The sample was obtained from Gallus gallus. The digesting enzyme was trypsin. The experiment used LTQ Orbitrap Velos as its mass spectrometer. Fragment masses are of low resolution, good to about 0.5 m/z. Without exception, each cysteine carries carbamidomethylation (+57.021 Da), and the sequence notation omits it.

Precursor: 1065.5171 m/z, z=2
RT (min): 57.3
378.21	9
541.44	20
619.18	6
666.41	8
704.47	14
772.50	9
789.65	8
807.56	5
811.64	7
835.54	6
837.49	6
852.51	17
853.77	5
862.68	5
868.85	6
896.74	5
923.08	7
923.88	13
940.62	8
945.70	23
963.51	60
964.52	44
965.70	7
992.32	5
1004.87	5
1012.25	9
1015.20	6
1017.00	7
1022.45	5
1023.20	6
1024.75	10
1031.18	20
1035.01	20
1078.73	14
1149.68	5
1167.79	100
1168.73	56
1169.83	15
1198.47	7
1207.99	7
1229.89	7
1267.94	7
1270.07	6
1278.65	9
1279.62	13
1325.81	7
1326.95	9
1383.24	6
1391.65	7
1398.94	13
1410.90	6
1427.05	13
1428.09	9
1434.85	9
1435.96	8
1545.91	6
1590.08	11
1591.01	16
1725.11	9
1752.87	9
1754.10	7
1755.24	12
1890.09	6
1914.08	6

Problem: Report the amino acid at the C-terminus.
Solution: K, that is, lysine.

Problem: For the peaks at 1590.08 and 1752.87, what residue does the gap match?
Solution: A difference of 162.79 is observed; it matches tyrosine (Y), residue mass 163.06.

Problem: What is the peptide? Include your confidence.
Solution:
  LQLNNLRAEDTGTYYCAK [confident, 99%]

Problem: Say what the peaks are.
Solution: 378.21 y3, 541.44 y4, 704.47 y5, 862.68 y7, 963.51 y8, 1078.73 y9, 1278.65 y11, 1434.85 y12, 852.51 b7, 923.88 b8, 1167.79 b10, 1325.81 b12, 1427.05 b13, 1590.08 b14, 1752.87 b15, 835.54 b7-NH3, 1149.68 b10-H2O, 1024.75 a9, 1398.94 a13, 1725.11 a15, 964.52 y8 iso1, 1168.73 b10 iso1, 1428.09 b13 iso1, 1435.96 y12 iso1

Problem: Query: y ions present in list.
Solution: y3, y4, y5, y7, y8, y9, y11 and y12.

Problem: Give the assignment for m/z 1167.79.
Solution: m/z 1167.79: b10, the first 10 residues (LQLNNLRAED), charge 1+.

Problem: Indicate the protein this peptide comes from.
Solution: Ig-like domain-containing protein (A0A8V0XEJ0), residues 31 to 48 (shared; other genes: 7).